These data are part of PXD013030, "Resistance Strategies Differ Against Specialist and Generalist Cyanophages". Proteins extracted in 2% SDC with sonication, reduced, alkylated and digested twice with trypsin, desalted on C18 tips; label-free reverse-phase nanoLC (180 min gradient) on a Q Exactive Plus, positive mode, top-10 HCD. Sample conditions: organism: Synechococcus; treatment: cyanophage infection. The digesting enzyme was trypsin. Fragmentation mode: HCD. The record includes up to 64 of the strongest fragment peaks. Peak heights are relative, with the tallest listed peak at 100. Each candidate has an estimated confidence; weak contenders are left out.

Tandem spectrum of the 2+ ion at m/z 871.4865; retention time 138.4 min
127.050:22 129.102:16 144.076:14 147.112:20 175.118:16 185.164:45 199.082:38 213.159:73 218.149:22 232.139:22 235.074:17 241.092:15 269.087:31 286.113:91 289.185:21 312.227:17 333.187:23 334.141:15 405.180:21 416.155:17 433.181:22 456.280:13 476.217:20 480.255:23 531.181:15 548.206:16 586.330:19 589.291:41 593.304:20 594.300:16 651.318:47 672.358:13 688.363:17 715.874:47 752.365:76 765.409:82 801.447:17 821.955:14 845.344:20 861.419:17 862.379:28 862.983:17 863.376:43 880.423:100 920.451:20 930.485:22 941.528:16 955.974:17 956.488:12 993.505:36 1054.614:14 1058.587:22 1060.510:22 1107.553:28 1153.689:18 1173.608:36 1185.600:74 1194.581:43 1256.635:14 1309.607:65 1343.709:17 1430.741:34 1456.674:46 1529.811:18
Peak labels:
  147.112 y1 +K
  218.149 y2 +A
  289.185 y3 +A
  589.291 y6 +GNE
  688.363 y7 +V
  801.447 y8 +L
  930.485 y9 +E
  1058.587 y10 +K
  1173.608 y11 +D
  1343.709 y13 +GI
  672.358 y13++
  1430.741 y14 +S
  715.874 y14++
  1529.811 y15 +V
  765.409 y15++
  821.955 y16++ +I
  213.159 b2 +VI
  312.227 b3 +V
  456.280 b5 +SG
  941.528 b9
  1054.614 b10 +L
  1153.689 b11 +V
  129.102 y1-H2O
  185.164 a2
Proposed peptide: VIVSGIDKELVGNEAAK (prob. 99%)
Mods: none | Calculated monoisotopic mass: 1740.9622 Da | Mass error: -2.1 ppm | Bond coverage: 14 of 16 | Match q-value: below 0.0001